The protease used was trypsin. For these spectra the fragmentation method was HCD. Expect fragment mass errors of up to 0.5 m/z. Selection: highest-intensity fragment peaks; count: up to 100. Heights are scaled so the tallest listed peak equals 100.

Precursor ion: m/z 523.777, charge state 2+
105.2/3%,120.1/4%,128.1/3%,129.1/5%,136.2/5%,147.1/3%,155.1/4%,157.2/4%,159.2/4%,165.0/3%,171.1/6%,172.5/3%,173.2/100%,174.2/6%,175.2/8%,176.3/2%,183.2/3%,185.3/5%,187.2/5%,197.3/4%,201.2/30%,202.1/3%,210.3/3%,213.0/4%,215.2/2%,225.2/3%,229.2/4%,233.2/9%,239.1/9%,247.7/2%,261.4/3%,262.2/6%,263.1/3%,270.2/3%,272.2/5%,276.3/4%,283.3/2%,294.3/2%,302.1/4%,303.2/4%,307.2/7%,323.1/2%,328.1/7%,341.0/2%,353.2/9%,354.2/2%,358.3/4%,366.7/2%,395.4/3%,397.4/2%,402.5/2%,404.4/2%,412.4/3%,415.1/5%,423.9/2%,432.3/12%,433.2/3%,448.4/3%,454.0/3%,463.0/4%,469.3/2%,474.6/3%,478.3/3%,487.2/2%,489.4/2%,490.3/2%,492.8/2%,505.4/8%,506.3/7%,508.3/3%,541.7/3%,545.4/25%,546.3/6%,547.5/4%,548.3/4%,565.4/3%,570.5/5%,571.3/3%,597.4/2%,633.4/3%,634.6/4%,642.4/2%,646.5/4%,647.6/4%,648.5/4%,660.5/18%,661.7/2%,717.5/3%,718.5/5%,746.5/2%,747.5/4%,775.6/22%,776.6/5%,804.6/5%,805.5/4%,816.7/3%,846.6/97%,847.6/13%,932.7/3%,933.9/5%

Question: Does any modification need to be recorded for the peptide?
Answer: The answer is no.

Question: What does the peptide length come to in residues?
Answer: A total of 10 residues.

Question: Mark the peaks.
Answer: 173.2 is a2; 846.6 is y8; 201.2 is b2; 545.4 is y5; 775.6 is y7; 660.5 is y6; 847.6 is y8 isotope; 432.3 is y4; 175.2 is y1; 546.3 is y5 isotope; 272.2 is b3; 776.6 is y7 isotope; 276.3 is y2; 433.2 is y4 isotope; 183.2 is b2-H2O; 661.7 is y6 isotope; 597.4 is b6-H2O

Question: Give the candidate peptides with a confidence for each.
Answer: SIADDLGVTR
Estimated confidence: confident
Other possibilities: none

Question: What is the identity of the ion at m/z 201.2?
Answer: Assignment for m/z 201.2: b2, i.e. the first 2 residues (SI), charge 1+.

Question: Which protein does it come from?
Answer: Potassium channel, beta subunit, putative (DR_2317, Q9RS10), residues 253 to 262.

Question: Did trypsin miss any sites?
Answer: No missed sites.

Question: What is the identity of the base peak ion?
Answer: m/z 173.2 is a2: the first 2 residues (SI), charge 1+, minus CO.